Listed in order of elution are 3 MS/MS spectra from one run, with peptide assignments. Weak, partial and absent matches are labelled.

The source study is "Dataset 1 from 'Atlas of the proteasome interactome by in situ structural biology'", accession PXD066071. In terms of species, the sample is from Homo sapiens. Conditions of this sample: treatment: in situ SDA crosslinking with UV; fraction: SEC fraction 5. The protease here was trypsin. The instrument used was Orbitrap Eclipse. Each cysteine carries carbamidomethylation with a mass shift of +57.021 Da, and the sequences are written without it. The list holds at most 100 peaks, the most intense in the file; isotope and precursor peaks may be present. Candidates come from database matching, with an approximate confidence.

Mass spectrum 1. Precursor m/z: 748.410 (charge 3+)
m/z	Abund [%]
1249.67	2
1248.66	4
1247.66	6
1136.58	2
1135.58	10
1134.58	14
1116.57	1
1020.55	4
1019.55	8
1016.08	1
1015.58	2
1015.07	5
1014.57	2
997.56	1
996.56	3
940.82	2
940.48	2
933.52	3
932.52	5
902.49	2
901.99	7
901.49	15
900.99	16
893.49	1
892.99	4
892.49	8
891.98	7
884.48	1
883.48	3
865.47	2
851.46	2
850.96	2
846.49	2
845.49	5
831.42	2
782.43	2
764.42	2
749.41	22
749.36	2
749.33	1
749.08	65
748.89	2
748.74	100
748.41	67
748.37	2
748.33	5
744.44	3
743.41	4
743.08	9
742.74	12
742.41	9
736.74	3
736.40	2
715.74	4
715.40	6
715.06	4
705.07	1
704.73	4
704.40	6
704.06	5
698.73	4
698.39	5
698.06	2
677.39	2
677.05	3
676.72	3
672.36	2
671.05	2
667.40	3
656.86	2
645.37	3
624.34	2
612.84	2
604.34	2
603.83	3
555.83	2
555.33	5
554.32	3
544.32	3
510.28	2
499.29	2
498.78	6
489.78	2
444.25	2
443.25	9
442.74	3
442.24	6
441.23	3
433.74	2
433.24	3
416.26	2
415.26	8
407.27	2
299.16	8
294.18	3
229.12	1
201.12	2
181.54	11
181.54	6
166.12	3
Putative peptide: no confident match
Neutral mass: 2242.208 Da

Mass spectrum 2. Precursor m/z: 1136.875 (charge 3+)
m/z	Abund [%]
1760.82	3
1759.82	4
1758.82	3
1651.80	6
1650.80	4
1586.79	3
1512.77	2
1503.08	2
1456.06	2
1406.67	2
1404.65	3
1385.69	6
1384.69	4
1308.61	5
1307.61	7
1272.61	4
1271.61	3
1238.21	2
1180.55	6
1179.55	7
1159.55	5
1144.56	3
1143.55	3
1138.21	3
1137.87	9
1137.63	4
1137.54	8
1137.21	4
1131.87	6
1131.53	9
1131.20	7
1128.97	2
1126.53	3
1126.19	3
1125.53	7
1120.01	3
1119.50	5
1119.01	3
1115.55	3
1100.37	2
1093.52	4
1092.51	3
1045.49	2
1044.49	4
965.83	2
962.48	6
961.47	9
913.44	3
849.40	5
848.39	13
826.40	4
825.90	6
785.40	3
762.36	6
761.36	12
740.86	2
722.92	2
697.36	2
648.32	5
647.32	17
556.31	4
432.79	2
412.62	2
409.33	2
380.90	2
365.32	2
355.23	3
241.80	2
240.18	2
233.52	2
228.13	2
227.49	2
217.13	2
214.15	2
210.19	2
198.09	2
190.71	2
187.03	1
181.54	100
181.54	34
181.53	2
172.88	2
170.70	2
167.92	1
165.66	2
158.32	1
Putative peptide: QLLSNPEMMVQIMENPFVQSMLSNPDLM[Oxidation]R
Assignment confidence: 99%
Competing matches: none found
PTMs: oxidation on M28
Share of listed intensity explained: 46%
Neutral mass: 3407.603 Da
Fragment ions:
m/z 214.15: a2
m/z 355.23: b3
m/z 556.31: b5
m/z 647.32: y5
m/z 648.32: y5 isotope
m/z 697.36: y6-CH4SO
m/z 761.36: y6
m/z 762.36: y6 isotope
m/z 825.90: y14++
m/z 826.40: y14++ isotope
m/z 848.39: y7
m/z 849.40: y7 isotope
m/z 913.44: b8
m/z 961.47: y8
m/z 962.48: y8 isotope
m/z 1044.49: b9
m/z 1045.49: b9 isotope
m/z 1092.51: y9
m/z 1115.55: a10
m/z 1125.53: b10-H2O
m/z 1126.53: b10-H2O isotope
m/z 1131.20: parent-NH3+++
m/z 1131.53: parent-NH3+++ isotope
m/z 1131.87: parent-NH3+++ 2nd isotope
m/z 1143.55: b10
m/z 1144.56: b10 isotope
m/z 1179.55: y10
m/z 1180.55: y10 isotope
m/z 1271.61: b11
m/z 1307.61: y11
m/z 1308.61: y11 isotope
m/z 1384.69: b12
m/z 1385.69: b12 isotope
m/z 1406.67: y12
m/z 1586.79: y14-CH4SO
m/z 1650.80: y14
m/z 1651.80: y14 isotope
m/z 1758.82: b15
m/z 1759.82: b15 isotope
m/z 1760.82: b15 2nd isotope

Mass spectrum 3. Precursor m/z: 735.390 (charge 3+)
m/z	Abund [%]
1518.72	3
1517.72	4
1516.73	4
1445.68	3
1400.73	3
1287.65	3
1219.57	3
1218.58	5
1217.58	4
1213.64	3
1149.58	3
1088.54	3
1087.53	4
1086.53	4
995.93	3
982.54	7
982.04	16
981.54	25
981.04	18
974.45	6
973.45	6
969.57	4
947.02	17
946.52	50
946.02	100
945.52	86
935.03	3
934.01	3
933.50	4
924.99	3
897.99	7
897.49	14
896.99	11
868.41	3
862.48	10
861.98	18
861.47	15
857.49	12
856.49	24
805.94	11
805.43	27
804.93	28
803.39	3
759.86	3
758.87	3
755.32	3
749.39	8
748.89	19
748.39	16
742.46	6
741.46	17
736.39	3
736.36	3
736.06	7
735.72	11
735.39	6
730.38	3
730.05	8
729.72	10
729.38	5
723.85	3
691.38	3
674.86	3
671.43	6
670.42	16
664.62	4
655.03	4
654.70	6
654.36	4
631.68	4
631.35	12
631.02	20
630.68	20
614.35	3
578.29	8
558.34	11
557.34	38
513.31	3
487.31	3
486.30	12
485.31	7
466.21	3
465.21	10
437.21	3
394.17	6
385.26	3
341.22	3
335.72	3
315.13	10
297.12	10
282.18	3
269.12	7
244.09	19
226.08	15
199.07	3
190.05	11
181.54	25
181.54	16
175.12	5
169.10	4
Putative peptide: none found
Neutral mass: 2203.148 Da